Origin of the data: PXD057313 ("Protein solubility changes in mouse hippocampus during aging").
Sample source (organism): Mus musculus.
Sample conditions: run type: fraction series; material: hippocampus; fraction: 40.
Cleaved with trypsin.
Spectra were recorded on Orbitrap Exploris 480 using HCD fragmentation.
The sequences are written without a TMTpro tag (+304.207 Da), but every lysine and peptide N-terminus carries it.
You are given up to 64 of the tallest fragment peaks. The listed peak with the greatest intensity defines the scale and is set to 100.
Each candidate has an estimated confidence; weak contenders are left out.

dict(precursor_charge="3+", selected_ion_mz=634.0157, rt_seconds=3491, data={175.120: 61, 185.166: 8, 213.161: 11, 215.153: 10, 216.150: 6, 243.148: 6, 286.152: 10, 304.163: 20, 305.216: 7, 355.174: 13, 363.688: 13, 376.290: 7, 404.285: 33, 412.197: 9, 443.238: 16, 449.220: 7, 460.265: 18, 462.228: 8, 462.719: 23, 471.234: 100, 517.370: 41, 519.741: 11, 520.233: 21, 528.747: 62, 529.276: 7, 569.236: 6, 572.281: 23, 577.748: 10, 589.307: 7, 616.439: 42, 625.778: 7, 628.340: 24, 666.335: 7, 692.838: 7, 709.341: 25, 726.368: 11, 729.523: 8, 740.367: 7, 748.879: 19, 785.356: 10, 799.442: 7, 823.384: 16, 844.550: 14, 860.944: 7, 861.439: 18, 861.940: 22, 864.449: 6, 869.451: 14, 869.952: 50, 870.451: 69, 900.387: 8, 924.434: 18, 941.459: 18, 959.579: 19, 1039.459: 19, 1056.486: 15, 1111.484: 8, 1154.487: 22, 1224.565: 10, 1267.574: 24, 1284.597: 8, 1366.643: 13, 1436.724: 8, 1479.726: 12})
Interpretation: VLVLDDTNHERER 0.99
Modified residues: only the fixed ones
Calculated monoisotopic mass: 1899.0135 Da
Precursor mass error: +6.2 ppm
Bonds covered: 11 of 12
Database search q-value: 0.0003
From protein: 2',3'-cyclic-nucleotide 3'-phosphodiesterase (Cnp, P16330)
Protein positions: 117-129
Species: Mus musculus
Interpreted peaks: 175.120 is y1, 304.163 is y2, 460.265 is y3, 589.307 is y4, 726.368 is y5, 363.688 is y5++, 941.459 is y7, 471.234 is y7++, 1056.486 is y8, 528.747 is y8++, 1284.597 is y10, 748.879 is y12++, 404.285 is b1, 517.370 is b2, 616.439 is b3, 729.523 is b4, 844.550 is b5, 959.579 is b6, 286.152 is y2-H2O, 443.238 is y3-NH3, 572.281 is y4-NH3, 709.341 is y5-NH3, 355.174 is y5-NH3++, 823.384 is y6-NH3, 412.197 is y6-NH3++, 924.434 is y7-NH3, 462.228 is y7-H2O++, 462.719 is y7-NH3++, 1039.459 is y8-NH3, 519.741 is y8-H2O++, 520.233 is y8-NH3++, 1154.487 is y9-NH3, 577.748 is y9-NH3++, 1267.574 is y10-NH3, 1366.643 is y11-NH3, 1479.726 is y12-NH3, 740.367 is y12-NH3++, 376.290 is a1, 628.340 is p-NH3+++, 185.166 is int. LV-CO, 213.161 is int. LV, 305.216 is tag ion